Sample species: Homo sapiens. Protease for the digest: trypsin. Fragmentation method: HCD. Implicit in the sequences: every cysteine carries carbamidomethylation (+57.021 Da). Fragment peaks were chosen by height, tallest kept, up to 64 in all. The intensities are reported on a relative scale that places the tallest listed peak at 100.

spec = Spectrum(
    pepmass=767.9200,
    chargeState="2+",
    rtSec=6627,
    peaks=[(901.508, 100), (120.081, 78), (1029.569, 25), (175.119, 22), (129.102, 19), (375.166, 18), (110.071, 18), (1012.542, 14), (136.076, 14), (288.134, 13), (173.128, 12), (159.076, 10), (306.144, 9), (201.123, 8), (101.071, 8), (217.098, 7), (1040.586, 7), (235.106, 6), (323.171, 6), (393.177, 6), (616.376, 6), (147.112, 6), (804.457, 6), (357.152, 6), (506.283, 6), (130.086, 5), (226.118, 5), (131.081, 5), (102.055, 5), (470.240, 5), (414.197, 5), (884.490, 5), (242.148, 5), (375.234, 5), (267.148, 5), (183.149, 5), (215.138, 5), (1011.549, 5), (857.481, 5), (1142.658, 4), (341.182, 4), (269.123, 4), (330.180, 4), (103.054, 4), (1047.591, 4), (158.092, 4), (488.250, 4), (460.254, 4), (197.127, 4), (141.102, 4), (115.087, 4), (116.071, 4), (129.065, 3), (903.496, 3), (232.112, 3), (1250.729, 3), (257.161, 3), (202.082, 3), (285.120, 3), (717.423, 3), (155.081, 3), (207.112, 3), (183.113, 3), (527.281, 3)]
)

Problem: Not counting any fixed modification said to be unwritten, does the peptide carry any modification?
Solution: No, there is none to report.

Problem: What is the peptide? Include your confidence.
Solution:
- GTFSIQPSTGAITVR (90%)

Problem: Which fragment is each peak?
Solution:
101.07  imm. Q
120.08  imm. F
129.07  internal GA
131.08  a2+
158.09  y1-NH3+
159.08  b2+
173.13  internal SI-CO
175.12  y1+
183.11  internal SI-H2O
197.13  internal IT-H2O
201.12  internal SI
207.11  internal FS-CO
215.14  internal IT
217.10  internal FS-H2O
226.12  internal QP
235.11  internal FS
242.15  internal IQ
257.16  y2-NH3+
288.13  b3-H2O+
306.14  b3+
375.17  b4-H2O+
375.23  y3+
393.18  b4+
414.20  internal QPST
488.25  b5-H2O+
506.28  y10-H2O++
527.28  internal PSTGAI
616.38  y6+
717.42  y7+
804.46  y8+
884.49  y9-NH3+
901.51  y9+
1011.55  y10-H2O+
1012.54  y10-NH3+
1029.57  y10+
1142.66  y11+

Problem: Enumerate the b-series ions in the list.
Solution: b2, b3 and b4.